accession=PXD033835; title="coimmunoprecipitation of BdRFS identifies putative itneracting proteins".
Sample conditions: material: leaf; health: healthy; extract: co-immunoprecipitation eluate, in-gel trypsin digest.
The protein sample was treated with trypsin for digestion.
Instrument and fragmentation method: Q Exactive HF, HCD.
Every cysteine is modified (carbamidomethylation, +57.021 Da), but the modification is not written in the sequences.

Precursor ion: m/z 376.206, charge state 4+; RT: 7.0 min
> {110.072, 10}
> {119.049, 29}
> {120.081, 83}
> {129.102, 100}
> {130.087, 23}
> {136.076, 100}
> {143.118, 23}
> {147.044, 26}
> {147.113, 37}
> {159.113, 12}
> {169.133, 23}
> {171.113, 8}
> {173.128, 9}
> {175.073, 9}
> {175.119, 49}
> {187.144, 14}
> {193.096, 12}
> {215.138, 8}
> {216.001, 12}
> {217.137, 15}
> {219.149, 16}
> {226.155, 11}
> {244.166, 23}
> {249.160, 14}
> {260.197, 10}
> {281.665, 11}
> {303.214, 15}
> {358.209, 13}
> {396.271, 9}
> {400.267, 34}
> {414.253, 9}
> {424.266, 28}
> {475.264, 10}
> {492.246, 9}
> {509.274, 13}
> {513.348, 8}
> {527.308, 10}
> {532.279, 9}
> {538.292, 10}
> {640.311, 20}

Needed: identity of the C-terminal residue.
Arginine [R].

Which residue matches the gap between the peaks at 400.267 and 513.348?
It works out to 113.081, which fits leucine or isoleucine (L/I) (residue mass 113.084).

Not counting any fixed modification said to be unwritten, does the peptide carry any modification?
No, none to report.

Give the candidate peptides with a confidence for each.
VFDSPEGEKIPKR
Estimated confidence: very high, 99%

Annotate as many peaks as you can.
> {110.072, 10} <?>
> {119.049, 29} <?>
> {120.081, 83} <Imm-F>
> {129.102, 100} <?>
> {130.087, 23} <?>
> {136.076, 100} <?>
> {143.118, 23} <?>
> {147.044, 26} <?>
> {147.113, 37} <?>
> {159.113, 12} <?>
> {169.133, 23} <?>
> {171.113, 8} <?>
> {173.128, 9} <?>
> {175.073, 9} <?>
> {175.119, 49} <y1>
> {187.144, 14} <?>
> {193.096, 12} <?>
> {215.138, 8} <?>
> {216.001, 12} <?>
> {217.137, 15} <?>
> {219.149, 16} <a2>
> {226.155, 11} <?>
> {244.166, 23} <?>
> {249.160, 14} <?>
> {260.197, 10} <?>
> {281.665, 11} <?>
> {303.214, 15} <y2>
> {358.209, 13} <?>
> {396.271, 9} <?>
> {400.267, 34} <y3>
> {414.253, 9} <?>
> {424.266, 28} <?>
> {475.264, 10} <?>
> {492.246, 9} <?>
> {509.274, 13} <?>
> {513.348, 8} <y4>
> {527.308, 10} <y9++>
> {532.279, 9} <?>
> {538.292, 10} <?>
> {640.311, 20} <?>

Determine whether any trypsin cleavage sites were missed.
The chain stayed uncut after K9 and K12, which makes 2.

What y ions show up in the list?
y1, y2, y3, y4 and y9.

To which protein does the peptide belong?
MBD domain-containing protein (LOC100825551, I1IMB4), residues 96 to 108; number of other genes with the same peptide: 1.

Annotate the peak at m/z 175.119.
The ion y1 accounts for m/z 175.119: the last residue (R), charge 1+.